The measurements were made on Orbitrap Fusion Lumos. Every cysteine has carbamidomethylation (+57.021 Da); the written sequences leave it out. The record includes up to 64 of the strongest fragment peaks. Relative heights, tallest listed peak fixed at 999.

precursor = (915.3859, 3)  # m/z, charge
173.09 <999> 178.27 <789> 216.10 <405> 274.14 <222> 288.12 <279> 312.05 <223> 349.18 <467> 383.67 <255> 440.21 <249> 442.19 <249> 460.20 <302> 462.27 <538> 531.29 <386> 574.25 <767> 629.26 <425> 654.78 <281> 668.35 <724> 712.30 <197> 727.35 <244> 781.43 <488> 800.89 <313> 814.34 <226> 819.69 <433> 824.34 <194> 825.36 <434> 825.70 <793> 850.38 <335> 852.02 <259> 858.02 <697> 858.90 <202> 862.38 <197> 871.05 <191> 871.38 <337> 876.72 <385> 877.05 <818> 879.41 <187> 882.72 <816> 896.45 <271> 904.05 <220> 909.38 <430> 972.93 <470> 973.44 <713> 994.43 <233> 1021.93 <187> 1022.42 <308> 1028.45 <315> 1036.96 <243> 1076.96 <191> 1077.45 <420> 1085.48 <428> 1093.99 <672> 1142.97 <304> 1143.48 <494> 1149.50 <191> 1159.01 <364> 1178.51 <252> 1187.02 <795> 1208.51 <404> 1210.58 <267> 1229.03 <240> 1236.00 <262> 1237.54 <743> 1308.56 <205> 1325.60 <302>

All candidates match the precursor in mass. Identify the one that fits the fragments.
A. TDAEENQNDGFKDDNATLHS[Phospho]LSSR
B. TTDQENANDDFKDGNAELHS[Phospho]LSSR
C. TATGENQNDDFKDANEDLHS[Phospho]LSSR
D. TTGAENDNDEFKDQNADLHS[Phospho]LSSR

C

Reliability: 0.85
Other candidates: TATGENQNDDFKDANEDLHSLS[Phospho]SR, probability 0.05; TATGENQNDDFKDANEDLHSLSS[Phospho]R, probability 0.05
Fragment ions (top candidate):
173.09: b(2)
274.14: b(3)
288.12: internal-TGE
349.18: y(3)
383.67: y(6)^2+
440.21: y(7)^2+
442.19: b(5)-H2O
460.20: b(5)
462.27: y(4)
531.29: y(5)-H3PO4
574.25: b(6)
629.26: y(5)
654.78: y(11)^2+
668.35: y(6)-H3PO4
712.30: y(12)^2+
727.35: y(13)-H3PO4^2+
781.43: y(7)-H3PO4
800.89: y(14)-H3PO4^2+
824.34: y(21)^3+
858.02: y(22)^3+
862.38: y(7)-NH3
879.41: y(7)
882.72: precursor-H3PO4^3+
896.45: y(8)-H3PO4
909.38: precursor-H2O^3+
972.93: y(17)-H3PO4^2+
973.44: y(17)-H3PO4^2+ isotope
994.43: y(8)
1021.93: y(17)^2+
1022.42: y(17)^2+ isotope
1036.96: y(18)-H3PO4^2+
1076.96: y(18)-H2O^2+
1077.45: y(18)-NH3^2+
1093.99: y(19)-H3PO4^2+
1142.97: y(19)^2+
1143.48: y(19)^2+ isotope
1149.50: b(21)-H3PO4^2+
1187.02: y(21)-H3PO4^2+
1210.58: y(11)-H3PO4
1236.00: y(21)^2+
1308.56: y(11)
1325.60: y(12)-H3PO4